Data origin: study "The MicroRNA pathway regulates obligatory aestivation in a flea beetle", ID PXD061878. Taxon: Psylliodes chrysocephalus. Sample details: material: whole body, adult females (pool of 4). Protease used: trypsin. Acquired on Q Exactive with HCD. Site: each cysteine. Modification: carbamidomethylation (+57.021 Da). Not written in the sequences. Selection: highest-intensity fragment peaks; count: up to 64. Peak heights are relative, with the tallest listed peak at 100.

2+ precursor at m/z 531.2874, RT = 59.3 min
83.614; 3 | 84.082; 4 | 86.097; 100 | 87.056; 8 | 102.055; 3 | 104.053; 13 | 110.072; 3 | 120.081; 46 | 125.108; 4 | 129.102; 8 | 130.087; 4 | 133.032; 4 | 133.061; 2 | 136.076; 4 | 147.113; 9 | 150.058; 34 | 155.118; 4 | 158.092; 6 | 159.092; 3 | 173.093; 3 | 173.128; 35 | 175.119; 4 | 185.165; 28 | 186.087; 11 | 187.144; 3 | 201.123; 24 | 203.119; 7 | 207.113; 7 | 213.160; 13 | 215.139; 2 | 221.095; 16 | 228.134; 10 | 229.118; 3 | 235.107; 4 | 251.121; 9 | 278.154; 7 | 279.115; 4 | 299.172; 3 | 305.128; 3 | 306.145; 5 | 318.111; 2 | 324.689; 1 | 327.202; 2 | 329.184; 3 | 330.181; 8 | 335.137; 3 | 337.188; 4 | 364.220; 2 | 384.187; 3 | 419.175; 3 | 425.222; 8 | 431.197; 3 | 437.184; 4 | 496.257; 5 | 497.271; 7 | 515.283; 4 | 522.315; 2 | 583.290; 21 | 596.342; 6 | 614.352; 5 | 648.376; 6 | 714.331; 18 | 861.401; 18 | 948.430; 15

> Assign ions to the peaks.
86.097 (imm(L/I)) | 87.056 (imm(N)) | 104.053 (imm(M)) | 150.058 (y1) | 185.165 (a2) | 213.160 (b2) | 221.095 (y2) | 228.134 (int. LGG) | 299.172 (int. LNA) | 318.111 (y3-NH3) | 327.202 (b4) | 329.184 (int. LGGT) | 335.137 (y3) | 431.197 (y4-NH3) | 497.271 (b6-H2O) | 515.283 (b6) | 596.342 (b7-H2O) | 614.352 (b7)

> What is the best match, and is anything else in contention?
VLGGTSVLNAM
Confidence in the match: 99%